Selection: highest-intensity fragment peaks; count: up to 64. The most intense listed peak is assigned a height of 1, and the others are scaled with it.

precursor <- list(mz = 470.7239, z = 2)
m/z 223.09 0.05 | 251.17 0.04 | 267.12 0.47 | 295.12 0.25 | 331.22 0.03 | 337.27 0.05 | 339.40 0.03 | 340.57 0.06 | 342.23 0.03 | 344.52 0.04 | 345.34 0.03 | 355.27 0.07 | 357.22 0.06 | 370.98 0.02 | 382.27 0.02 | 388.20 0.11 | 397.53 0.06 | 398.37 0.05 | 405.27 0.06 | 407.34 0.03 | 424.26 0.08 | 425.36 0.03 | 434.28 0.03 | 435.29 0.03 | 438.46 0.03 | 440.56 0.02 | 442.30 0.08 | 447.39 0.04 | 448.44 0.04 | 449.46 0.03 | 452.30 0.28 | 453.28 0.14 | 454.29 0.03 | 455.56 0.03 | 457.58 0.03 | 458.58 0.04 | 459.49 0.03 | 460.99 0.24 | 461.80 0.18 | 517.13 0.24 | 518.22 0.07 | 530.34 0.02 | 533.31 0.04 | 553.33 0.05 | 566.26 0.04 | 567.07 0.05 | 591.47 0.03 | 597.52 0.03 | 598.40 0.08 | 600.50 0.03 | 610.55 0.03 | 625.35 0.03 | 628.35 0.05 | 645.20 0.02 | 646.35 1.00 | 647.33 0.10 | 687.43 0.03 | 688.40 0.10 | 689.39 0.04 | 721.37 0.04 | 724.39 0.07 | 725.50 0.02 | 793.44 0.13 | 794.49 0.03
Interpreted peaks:
- y(6), 646.35
- a(2), 267.12
- b(2), 295.12
- y(5), 517.13
- y(7), 793.44
- y(4), 388.20
- y(6) isotope, 647.33
- b(3), 424.26
- y(5) isotope, 518.22
- b(4), 553.33
- y(6)-H2O, 628.35
- b(3) isotope, 425.36
- y(3), 331.22
Best candidate: FFEEGPSK
ID confidence: high
Theoretical neutral mass: 939.4338 Da | Neutral mass: 939.433 Da | Order not fixed by the main ion series: P6-K8

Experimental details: The sample: run type: fraction series; organism: Methanosaeta and Candidatus Velamenicoccus archaeovorus (enrichment culture); material: cells; medium: methanogenic medium with limonene as carbon source; fraction: gel slice 10. Digestion was done with trypsin. Data were collected with CID fragmentation on LTQ Orbitrap Velos. Fragment tolerance: 0.5 m/z.